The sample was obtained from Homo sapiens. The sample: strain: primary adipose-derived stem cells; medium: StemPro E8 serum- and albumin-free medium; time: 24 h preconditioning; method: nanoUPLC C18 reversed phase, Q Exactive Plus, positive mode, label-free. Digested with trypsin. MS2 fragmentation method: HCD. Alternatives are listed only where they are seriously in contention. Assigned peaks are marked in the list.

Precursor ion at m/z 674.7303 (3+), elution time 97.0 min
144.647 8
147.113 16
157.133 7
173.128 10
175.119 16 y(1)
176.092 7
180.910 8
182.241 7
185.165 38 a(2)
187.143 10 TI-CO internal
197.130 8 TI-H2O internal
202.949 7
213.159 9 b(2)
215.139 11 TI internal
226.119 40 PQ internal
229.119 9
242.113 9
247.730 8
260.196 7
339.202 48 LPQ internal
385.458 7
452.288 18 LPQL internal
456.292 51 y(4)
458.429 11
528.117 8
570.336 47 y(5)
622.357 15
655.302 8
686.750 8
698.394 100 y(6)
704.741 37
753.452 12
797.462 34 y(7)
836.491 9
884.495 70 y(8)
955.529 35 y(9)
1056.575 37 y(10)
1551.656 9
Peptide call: VLPQLISTITASVQNPALR at M+1 [highly likely]
Intensity explained: 72%; Backbone bonds with an ion: 9 of 18; Organism: Homo sapiens; Observed mass: 2021.169 Da (M+1 peak); Residues whose order the peaks leave open: V1-L2, P3-I9, P16-L18